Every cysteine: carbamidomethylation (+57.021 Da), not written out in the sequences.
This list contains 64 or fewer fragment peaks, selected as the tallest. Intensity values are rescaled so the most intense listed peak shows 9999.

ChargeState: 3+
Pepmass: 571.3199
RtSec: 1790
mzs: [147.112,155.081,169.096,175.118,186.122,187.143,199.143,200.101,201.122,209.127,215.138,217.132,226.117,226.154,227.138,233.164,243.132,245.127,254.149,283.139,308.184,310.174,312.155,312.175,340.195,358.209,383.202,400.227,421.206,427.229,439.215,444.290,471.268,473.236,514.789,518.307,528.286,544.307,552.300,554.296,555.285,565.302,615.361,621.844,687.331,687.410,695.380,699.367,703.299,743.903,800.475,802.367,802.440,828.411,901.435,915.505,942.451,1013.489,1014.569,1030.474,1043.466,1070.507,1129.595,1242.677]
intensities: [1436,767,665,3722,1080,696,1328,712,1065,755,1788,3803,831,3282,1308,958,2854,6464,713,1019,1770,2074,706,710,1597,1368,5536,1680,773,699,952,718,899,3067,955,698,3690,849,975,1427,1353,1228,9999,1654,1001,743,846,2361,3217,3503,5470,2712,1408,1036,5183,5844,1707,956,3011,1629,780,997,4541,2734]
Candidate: PKPFIDVDGKPMIVR
Reliability: almost certain, 99%
Mods: none; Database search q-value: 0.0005; From protein: Nucleotidyl transferase (Fjoh_0347, A5FN42); Neutral mass: 1710.938 Da; Residues the ladder does not order: P1-K2, G9-K10, M12-V14
Fragment ions:
175.118  y1
209.127  b2-NH3
226.154  b2
308.184  y5(2+)
358.209  internal PFI
473.236  internal PFID
518.307  y4
565.302  y10(2+)
615.361  y5
621.844  y11(2+)
687.331  internal PFIDVD
695.380  y12(2+)
743.903  y13(2+)
800.475  y7
915.505  y8
1014.569  y9
1129.595  y10
1242.677  y11

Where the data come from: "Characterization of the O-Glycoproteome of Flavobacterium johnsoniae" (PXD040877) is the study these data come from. This one is from Flavobacterium johnsoniae UW101. Sample conditions: strain: UW101; material: soluble fraction; extract: SDS-PAGE gel bands, trypsin digest. The digesting enzyme was trypsin. Note that the instrument was Orbitrap Fusion Lumos.